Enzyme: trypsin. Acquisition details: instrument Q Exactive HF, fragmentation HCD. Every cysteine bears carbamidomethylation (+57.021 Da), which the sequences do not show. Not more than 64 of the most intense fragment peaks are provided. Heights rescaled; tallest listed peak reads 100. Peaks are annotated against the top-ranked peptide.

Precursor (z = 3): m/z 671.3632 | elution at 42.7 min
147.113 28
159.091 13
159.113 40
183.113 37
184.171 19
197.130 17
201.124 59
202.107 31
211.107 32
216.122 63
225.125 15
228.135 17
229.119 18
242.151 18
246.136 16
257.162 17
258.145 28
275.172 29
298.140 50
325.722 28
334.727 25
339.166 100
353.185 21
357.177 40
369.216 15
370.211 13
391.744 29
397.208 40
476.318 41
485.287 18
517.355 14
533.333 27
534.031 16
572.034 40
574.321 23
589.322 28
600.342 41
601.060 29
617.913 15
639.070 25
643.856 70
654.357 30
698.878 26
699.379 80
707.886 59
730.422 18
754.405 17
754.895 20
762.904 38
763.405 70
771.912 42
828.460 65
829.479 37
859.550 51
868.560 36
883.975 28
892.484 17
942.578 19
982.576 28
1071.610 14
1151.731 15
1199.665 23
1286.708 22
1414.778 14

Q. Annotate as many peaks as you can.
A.
147.113: y1
201.124: a2
211.107: b2-H2O
228.135: VQ internal
229.119: b2
242.151: QL internal
339.166: b3-H2O
357.177: b3
370.211: QLQ internal
574.321: y6
600.342: y12++
643.856: y13++
698.878: y14-H2O++
699.379: y14-NH3++
707.886: y14++
730.422: y7
762.904: y15-H2O++
763.405: y15-NH3++
771.912: y15++
828.460: y16++
829.479: y8
883.975: y17-NH3++
892.484: y17++
942.578: y9
1071.610: y10
1199.665: y12
1286.708: y13
1414.778: y14

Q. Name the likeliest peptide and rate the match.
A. Q[Deamidated]VQLQQSGAELVRPGSSVK (0.98)

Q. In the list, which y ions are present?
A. y1, y6, y7, y8, y9, y10, y12, y13, y14, y15, y16 and y17.

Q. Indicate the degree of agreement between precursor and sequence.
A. The expected m/z is 671.3639, making the error -1.0 ppm.